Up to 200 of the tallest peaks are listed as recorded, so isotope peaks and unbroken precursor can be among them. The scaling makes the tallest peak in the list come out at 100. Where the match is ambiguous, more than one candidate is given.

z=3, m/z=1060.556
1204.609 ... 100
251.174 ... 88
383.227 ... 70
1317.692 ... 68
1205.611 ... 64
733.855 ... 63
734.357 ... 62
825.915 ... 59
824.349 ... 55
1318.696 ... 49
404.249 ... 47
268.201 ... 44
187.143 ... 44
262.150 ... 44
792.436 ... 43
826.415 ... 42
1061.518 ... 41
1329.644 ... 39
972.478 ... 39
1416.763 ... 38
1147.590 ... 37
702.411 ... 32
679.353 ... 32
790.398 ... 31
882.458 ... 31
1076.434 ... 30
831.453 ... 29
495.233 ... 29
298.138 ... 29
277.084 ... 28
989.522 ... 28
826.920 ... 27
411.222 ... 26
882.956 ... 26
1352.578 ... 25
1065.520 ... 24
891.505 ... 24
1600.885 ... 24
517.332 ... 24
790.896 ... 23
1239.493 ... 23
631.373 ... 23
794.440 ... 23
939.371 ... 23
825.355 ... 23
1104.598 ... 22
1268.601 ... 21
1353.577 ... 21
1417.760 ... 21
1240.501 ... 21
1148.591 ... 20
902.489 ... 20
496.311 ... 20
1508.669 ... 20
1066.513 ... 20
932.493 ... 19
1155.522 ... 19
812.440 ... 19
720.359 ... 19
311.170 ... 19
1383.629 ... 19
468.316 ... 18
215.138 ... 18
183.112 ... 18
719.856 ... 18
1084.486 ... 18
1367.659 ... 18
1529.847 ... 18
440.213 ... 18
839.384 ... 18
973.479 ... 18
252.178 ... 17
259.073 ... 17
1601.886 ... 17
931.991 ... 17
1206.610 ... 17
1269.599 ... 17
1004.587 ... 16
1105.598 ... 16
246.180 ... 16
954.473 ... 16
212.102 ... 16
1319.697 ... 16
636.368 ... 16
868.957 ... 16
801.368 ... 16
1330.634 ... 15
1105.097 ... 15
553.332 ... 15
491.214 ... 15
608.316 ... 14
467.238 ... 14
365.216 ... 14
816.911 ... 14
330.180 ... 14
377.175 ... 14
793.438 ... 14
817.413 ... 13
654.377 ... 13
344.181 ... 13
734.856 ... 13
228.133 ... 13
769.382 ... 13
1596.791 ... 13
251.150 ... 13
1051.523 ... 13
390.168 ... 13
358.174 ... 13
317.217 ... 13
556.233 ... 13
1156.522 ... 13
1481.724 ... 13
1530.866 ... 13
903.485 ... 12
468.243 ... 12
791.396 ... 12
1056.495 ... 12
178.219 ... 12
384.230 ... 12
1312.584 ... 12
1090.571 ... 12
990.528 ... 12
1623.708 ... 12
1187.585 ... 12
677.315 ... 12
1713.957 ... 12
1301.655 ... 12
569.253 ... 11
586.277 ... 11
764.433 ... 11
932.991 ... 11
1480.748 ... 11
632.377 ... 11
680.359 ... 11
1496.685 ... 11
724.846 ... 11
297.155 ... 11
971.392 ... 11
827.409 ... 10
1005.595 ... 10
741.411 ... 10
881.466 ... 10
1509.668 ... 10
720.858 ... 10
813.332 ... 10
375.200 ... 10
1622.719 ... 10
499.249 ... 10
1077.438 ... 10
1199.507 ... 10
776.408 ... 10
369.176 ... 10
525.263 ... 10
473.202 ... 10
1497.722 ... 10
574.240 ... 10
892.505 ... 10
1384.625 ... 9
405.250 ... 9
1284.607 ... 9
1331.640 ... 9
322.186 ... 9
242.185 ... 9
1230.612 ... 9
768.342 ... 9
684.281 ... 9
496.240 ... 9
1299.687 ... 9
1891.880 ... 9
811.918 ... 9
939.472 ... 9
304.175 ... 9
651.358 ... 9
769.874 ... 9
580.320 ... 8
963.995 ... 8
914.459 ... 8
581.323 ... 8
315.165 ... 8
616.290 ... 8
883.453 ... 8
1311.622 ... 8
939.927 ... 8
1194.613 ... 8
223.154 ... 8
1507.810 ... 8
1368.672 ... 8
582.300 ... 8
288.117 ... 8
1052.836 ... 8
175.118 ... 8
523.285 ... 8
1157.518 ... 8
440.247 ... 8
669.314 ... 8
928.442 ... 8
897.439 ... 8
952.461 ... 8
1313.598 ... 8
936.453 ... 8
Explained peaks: b3-H2O^2+ at 183.112, int(HL-CO) at 223.154, int(NL) at 228.133, y2 at 246.180, int(HL) at 251.150, b2-NH3 at 251.174, b2-NH3 13C at 252.178, b2 at 268.201, int(SAE) at 288.117, int(NLS-H2O) at 297.155, int(NLS) at 315.165, y3 at 317.217, int(HLA) at 322.186, int(PPY) at 358.174, b3-H2O at 365.216, b3 at 383.227, b3 13C at 384.230, y4 at 404.249, y4 13C at 405.250, a4 at 468.316, int(PPYH) at 495.233, int(PPYH) 13C at 496.240, b4 at 496.311, y5 at 517.332, b5 at 553.332, int(PYHLA) at 582.300, int(PPYHL) at 608.316, y6 at 631.373, y6 13C at 632.377, b6-H2O at 636.368, b6 at 654.377, int(PPYHLA) at 679.353, int(PPYHLA) 13C at 680.359, y7 at 702.411, b13-H2O^2+ at 724.846, b13^2+ at 733.855, b13^2+ 13C at 734.357, b13^2+ 13C2 at 734.856, b7 at 741.411, b14^2+ at 790.398, b14^2+ 13C at 790.896, b14^2+ 13C2 at 791.396, y17-NH3^2+ at 792.436, b8-H2O at 794.440, b8 at 812.440, b15-H2O^2+ at 816.911, b15-H2O^2+ 13C at 817.413, b15^2+ at 825.915, b15^2+ 13C at 826.415, b15^2+ 13C2 at 826.920, y8 at 831.453, b16^2+ at 882.458, b16^2+ 13C at 882.956, b16^2+ 13C2 at 883.453, y9 at 902.489, y9 13C at 903.485, b17^2+ at 931.991, b17^2+ 13C at 932.493, b17^2+ 13C2 at 932.991, b9-H2O at 954.473, b9 at 972.478, b9 13C at 973.479, y10 at 989.522, y10 13C at 990.528, b10-H2O at 1051.523, y11 at 1090.571, y22^2+ at 1104.598, y22^2+ 13C at 1105.097, y22^2+ 13C2 at 1105.598, y12 at 1147.590, y12 13C at 1148.591, y13-NH3 at 1187.585, y13 at 1204.609, y13 13C at 1205.611, y13 13C2 at 1206.610, y14-H2O at 1299.687, a12 at 1301.655, b12-H2O at 1311.622, y14 at 1317.692, y14 13C at 1318.696, y14 13C2 at 1319.697, b12 at 1329.644, y15 at 1416.763, y15 13C at 1417.760, y16 at 1529.847, y17 at 1600.885, y17 13C at 1601.886, y18 at 1713.957
Best hit: [Delta:H(2)C(2)]-IKDLGTSAC[Carbamidomethyl]PPYHLALVIGGTSAEANLSAVK (confidence 85%)
Mods: an acetaldehyde adduct on the N-terminus and carbamidomethylation on C9
Matched intensity: 57%
Bond coverage: 26 of 30
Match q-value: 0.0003
Organism: Flavobacterium johnsoniae
Order not fixed by the main ion series: I1-K2, P10-Y12, V30-K31

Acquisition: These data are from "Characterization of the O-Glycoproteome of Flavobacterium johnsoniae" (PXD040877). Source species: Flavobacterium johnsoniae UW101. Conditions of this sample: strain: UW101; material: soluble fraction; extract: SDS-PAGE gel bands, trypsin digest. The digestion used trypsin. The measurements were made on Orbitrap Fusion Lumos.